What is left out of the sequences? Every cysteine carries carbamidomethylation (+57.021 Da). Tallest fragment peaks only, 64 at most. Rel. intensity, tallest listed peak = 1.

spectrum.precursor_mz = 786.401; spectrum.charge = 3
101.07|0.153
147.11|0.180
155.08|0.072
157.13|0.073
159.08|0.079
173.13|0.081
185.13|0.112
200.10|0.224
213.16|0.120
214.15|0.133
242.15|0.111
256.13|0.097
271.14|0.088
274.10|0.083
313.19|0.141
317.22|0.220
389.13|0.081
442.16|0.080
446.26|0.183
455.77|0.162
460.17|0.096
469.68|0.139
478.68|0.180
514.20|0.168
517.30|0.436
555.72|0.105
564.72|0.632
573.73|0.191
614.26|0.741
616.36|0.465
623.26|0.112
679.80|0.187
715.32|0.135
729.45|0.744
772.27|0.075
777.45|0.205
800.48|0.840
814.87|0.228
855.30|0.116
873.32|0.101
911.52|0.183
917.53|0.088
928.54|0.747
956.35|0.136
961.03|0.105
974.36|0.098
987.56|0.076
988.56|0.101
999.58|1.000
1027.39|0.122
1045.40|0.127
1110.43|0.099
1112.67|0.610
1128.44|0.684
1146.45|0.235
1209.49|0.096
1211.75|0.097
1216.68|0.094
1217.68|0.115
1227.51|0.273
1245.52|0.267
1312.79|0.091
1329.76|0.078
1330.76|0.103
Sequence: TGDDAGD(-18.01)GTTTATVLAQAIVAEGLK - long shot / TGDDAGDGT(-18.01)TTATVLAQAIVAEGLK - long shot / TGDDAGDGTT(-18.01)TATVLAQAIVAEGLK - long shot / TGDDAGDGTTT(-18.01)ATVLAQAIVAEGLK - long shot
Precursor neutral mass: 2356.181 Da
What each peak is for the first candidate: 101.07 [immonium Q]; 147.11 [y1]; 157.13 [int LA-CO]; 159.08 [b2]; 185.13 [int LA]; 200.10 [int AQ]; 213.16 [int VL]; 271.14 [int AQA]; 274.10 [b3]; 313.19 [int LAQ]; 317.22 [y3]; 389.13 [b4]; 442.16 [b5-H2O]; 446.26 [y4]; 455.77 [y9-H2O^2+]; 460.17 [b5]; 517.30 [y5]; 616.36 [y6]; 729.45 [y7]; 772.27 [b9]; 800.48 [y8]; 855.30 [b10-H2O]; 873.32 [b10]; 911.52 [y9-NH3]; 928.54 [y9]; 956.35 [b11-H2O]; 974.36 [b11]; 999.58 [y10]; 1027.39 [b12-H2O]; 1045.40 [b12]; 1112.67 [y11]; 1128.44 [b13-H2O]; 1146.45 [b13]; 1227.51 [b14-H2O]; 1245.52 [b14]; 1312.79 [y13]

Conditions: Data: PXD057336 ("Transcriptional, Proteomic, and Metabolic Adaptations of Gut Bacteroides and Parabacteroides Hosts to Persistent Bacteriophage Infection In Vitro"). The protease used was trypsin. Note that the data were acquired on Orbitrap Exploris 480 with HCD fragmentation.